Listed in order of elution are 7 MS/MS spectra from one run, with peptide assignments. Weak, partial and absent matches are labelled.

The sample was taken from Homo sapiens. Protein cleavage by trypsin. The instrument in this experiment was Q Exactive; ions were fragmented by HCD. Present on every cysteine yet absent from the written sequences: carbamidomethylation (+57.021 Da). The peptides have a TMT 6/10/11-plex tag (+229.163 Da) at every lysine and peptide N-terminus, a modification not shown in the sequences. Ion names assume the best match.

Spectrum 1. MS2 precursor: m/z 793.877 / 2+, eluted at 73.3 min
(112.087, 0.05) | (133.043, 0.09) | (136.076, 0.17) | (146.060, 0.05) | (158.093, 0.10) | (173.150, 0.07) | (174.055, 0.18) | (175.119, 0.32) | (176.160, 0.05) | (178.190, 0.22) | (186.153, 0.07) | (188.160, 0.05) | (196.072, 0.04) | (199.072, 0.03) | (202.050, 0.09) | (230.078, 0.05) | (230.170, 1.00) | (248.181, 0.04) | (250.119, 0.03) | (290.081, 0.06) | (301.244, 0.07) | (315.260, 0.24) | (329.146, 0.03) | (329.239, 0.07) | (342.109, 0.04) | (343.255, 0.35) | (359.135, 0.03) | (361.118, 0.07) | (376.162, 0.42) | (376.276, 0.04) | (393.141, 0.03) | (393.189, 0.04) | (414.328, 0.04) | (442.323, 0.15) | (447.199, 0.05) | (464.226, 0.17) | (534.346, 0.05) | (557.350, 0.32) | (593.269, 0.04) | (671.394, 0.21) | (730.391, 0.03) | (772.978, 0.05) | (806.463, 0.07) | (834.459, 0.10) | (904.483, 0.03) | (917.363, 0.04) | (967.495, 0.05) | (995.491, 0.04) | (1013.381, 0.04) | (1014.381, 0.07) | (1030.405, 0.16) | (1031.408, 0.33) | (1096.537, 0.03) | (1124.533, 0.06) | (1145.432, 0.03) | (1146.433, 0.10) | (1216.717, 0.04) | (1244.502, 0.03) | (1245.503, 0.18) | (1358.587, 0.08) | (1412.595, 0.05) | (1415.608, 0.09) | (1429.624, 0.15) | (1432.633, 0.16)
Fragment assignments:
y1	175.12
y2	393.19
y3	464.23
y4	593.27
y7	1030.41
y8	1145.43
y9	1244.50
b1	343.26
b2	442.32
b3	557.35
b4	671.39
b5	834.46
y1-NH3	158.09
y2-NH3	376.16
y3-NH3	447.20
y7-NH3	1013.38
a1	315.26
a2	414.33
a5	806.46
int. DN	230.08
int. CE	290.08
int. VDN	329.15
int. CEA	361.12
int. DNY	393.14
immonium R-NH3	112.09
immonium C(cam)	133.04
immonium Y	136.08
whole tag	230.17
Likeliest peptide: LVDNYCEAW[Dioxidation]R (confidence 0.90)
Mods: dioxidation on W9; Monoisotopic mass: 1585.7398 Da; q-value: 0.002; From protein: Collagen alpha-1(XV) chain (COL15A1, P39059); Observed mass: 1585.739 Da

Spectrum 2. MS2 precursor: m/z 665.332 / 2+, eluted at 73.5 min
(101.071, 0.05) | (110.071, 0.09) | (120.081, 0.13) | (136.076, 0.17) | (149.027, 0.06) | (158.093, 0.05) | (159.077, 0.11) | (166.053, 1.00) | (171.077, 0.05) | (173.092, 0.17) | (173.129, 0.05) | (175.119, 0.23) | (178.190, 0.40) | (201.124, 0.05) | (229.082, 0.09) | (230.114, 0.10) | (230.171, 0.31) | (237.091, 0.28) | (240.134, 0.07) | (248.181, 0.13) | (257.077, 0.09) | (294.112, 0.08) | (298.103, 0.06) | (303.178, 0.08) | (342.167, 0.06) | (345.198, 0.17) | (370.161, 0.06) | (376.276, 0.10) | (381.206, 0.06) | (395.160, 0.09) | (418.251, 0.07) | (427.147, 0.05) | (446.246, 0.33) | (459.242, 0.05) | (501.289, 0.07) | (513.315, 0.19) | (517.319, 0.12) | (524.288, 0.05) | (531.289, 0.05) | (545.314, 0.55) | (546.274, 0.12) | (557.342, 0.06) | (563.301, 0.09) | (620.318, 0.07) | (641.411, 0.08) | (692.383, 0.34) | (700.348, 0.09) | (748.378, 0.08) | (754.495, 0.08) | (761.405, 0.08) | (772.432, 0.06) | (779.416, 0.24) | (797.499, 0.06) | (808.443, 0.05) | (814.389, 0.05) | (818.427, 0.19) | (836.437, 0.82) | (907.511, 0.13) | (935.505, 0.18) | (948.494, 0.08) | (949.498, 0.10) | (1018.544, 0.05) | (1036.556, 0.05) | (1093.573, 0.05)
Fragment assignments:
y1	166.05
y2	237.09
y3	294.11
y4	395.16
b1	345.20
b2	446.25
b3	545.31
b4	692.38
b5	779.42
b6	836.44
b7	935.51
b8	1036.56
b9	1093.57
y2-CH4SO	173.09
y3-CH4SO	230.11
b5-H2O	761.41
b6-H2O	818.43
b8-H2O	1018.54
a2	418.25
a3	517.32
a6	808.44
a7	907.51
int. TG	159.08
int. TV-CO	173.13
int. TV	201.12
immonium F	120.08
whole tag	230.17
Likeliest peptide: DTVFSGVTGAM[Oxidation] (confidence 0.99)
Mods: oxidation on M11; Monoisotopic mass: 1328.6485 Da; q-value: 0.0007; From protein: Perilipin-4 (PLIN4, Q96Q06); Observed mass: 1328.649 Da; Cleavage: one end was not made by the enzyme

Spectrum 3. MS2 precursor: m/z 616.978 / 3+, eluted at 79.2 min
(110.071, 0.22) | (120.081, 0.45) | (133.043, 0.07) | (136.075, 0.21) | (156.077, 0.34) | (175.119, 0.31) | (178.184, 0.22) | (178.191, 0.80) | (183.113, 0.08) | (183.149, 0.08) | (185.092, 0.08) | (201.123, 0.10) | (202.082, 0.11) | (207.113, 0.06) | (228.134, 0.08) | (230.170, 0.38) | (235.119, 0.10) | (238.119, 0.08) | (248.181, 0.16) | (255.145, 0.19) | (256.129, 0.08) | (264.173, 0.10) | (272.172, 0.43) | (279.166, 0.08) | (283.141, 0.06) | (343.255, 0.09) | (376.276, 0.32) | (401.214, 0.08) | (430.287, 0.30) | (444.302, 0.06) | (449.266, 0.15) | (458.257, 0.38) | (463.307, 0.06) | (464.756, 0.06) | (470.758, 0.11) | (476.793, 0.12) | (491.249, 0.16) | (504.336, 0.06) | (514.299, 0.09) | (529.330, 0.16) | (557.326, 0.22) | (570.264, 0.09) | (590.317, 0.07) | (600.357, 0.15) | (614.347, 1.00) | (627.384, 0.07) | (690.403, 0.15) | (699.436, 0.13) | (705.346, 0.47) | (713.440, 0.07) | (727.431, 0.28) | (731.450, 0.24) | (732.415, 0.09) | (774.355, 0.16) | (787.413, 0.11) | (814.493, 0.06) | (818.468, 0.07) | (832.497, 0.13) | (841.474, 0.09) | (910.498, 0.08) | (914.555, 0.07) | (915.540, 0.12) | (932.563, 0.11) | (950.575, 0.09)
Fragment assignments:
y1	156.08
y2	255.15
y6	570.26
y8	774.36
b3	458.26
b4	557.33
b5	614.35
b6	727.43
b7	841.47
b8-H2O	910.50
a4	529.33
a6	699.44
int. GGS	202.08
immonium H	110.07
immonium F	120.08
whole tag	230.17
Likeliest peptide: GGNVGINSFGFGGSNVH (confidence 0.99)
Mods: only the fixed ones; Monoisotopic mass: 1847.9117 Da; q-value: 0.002; From protein: Fatty acid synthase (FASN, P49327); Observed mass: 1847.912 Da; Cleavage: one end was not made by the enzyme

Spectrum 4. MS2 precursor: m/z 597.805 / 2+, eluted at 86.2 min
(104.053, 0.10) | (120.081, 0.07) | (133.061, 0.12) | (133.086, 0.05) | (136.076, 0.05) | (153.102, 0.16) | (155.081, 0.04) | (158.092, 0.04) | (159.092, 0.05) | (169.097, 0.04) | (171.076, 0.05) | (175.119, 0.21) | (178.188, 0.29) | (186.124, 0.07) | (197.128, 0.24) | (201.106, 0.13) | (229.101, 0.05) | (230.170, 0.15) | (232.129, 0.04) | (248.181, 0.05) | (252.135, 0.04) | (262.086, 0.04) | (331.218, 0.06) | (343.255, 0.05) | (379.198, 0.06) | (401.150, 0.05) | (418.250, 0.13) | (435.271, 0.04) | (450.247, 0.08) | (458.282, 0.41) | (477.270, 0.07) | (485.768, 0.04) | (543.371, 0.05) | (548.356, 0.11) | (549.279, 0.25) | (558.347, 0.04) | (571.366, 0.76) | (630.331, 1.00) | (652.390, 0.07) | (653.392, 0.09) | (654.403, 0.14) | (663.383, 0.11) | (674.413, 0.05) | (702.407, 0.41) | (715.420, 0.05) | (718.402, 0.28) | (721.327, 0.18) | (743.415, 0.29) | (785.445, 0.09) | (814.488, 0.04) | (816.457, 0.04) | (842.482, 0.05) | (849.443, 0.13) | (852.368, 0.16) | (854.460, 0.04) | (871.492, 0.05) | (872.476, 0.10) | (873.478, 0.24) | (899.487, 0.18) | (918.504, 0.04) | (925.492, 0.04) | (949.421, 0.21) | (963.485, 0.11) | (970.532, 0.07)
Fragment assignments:
y1	133.06
y2	232.13
y7	852.37
b1	343.26
b2	458.28
b3	571.37
b4	702.41
b5	849.44
b6	963.49
b5-CH4SO	785.45
b6-CH4SO	899.49
a3	543.37
a4	674.41
immonium M	104.05
whole tag	230.17
Likeliest peptide: LDLMM[Oxidation]NVN (confidence 0.80); or LDLM[Oxidation]MNVN (confidence 0.20)
Localization is not certain.
From protein: Hydroxysteroid dehydrogenase-like protein 2 (HSDL2, Q6YN16); Observed mass: 1193.595 Da

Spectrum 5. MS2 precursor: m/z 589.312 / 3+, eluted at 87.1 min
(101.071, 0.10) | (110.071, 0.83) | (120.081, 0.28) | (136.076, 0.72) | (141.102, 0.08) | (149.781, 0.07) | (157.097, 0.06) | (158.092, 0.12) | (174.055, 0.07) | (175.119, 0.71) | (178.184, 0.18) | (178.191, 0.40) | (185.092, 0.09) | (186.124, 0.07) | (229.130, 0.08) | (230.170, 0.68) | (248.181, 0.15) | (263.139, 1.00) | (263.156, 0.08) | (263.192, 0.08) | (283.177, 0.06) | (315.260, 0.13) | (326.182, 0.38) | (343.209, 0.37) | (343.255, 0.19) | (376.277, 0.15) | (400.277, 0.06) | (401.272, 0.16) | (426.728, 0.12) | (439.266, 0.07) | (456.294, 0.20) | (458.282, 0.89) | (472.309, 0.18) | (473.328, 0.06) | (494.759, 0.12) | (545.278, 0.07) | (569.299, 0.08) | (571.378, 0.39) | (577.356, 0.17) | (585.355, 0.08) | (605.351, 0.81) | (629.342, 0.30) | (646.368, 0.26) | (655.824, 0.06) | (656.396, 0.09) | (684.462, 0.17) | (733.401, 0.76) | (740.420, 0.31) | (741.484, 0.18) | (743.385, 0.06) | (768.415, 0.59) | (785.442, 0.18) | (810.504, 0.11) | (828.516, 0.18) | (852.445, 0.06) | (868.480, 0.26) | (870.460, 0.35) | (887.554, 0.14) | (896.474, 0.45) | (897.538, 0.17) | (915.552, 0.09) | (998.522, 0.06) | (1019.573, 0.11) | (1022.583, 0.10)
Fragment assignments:
y1	175.12
y3	343.21
y4	456.29
y5	646.37
y6	733.40
y7	870.46
y8	998.52
b1	343.26
b2	458.28
b3	605.35
b4	768.42
b5	896.47
b8++	655.82
y1-NH3	158.09
y2-NH3	229.13
y3-NH3	326.18
y4-NH3	439.27
y5-NH3	629.34
y7-H2O	852.45
y7-H2O++	426.73
a1	315.26
a3	577.36
a4	740.42
a5	868.48
immonium Q	101.07
immonium H	110.07
immonium F	120.08
immonium Y	136.08
whole tag	230.17
Likeliest peptide: LDFYQHSW[Trp->Kynurenin]LPAR (confidence 0.90)
Mods: oxidation to kynurenine on W8; Monoisotopic mass: 1764.9150 Da; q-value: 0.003; From protein: MYG1 exonuclease (MYG1, Q9HB07); Observed mass: 1764.914 Da

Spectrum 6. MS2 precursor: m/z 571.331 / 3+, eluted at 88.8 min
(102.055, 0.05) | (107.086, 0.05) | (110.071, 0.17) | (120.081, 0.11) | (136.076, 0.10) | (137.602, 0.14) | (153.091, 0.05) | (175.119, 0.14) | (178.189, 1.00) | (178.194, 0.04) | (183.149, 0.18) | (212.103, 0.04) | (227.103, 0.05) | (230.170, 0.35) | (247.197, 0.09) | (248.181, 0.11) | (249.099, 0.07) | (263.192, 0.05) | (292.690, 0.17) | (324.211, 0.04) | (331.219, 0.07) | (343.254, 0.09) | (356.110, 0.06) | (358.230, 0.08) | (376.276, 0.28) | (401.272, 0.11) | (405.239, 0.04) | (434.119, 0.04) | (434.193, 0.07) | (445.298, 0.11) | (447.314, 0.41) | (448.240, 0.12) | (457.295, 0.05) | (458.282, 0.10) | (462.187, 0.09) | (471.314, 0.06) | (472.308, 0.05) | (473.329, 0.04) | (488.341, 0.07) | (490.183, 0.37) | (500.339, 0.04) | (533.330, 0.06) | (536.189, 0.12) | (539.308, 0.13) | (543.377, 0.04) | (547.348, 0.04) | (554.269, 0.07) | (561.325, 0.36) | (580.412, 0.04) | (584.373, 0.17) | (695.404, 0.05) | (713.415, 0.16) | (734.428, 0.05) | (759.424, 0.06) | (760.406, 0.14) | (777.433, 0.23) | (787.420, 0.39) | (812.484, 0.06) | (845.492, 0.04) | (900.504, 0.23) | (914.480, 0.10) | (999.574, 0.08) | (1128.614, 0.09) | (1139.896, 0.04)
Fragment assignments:
y1	376.28
y2	447.31
y3	584.37
y3++	292.69
y4	713.42
y5	812.48
b1	448.24
b2	561.33
b4	787.42
b5	900.50
b6	999.57
b7	1128.61
y4-H2O	695.40
a2	533.33
a4	759.42
immonium E	102.06
immonium H	110.07
whole tag	230.17
Likeliest peptide: W[Dioxidation]LPELVEHAK (confidence 0.90)
Mods: dioxidation on W1; Monoisotopic mass: 1710.9711 Da; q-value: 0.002; From protein: Methylmalonate-semialdehyde/malonate-semialdehyde dehydrogenase [acylating], mitochondrial (ALDH6A1, Q02252); Observed mass: 1710.971 Da

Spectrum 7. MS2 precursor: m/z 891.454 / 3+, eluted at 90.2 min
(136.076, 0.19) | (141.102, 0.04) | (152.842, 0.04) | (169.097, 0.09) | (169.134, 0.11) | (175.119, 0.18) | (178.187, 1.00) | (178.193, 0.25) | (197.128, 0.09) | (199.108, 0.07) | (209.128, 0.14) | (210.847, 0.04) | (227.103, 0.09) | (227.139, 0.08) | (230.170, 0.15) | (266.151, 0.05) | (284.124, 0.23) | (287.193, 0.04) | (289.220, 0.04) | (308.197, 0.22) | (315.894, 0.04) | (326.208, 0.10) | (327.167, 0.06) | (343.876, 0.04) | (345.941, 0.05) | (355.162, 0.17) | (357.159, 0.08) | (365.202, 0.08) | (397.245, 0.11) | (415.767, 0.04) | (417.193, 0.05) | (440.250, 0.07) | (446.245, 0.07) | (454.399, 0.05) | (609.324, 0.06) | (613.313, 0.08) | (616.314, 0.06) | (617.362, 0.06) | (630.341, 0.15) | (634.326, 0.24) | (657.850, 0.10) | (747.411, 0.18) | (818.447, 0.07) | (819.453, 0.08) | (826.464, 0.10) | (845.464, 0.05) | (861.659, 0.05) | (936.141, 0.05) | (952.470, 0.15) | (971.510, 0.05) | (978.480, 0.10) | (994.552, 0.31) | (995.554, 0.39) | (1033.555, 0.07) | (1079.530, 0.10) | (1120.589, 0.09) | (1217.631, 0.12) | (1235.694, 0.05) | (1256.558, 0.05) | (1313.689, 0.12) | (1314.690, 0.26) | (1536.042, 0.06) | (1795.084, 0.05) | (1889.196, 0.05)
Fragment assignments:
y1	175.12
y5	630.34
y7	826.46
y9	994.55
y12	1235.69
b2	446.25
b4	634.33
b5	747.41
b6	818.45
b7	978.48
b8	1079.53
y3-NH3	417.19
y5-NH3	613.31
b4-H2O	616.31
int. PAP	266.15
int. PEG	284.12
int. PEGA	355.16
int. PVC	357.16
whole tag	230.17
b6 M+1	819.45
y9 M+1	995.55
Likeliest peptide: TDTSIACTMPEGALPAPVPVCVR with an M+1 precursor (confidence 0.99)
Mods: only the fixed ones; Monoisotopic mass: 2670.3382 Da; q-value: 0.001; From protein: Plexin-D1 (PLXND1, Q9Y4D7); Observed mass: 2671.340 Da (M+1 peak)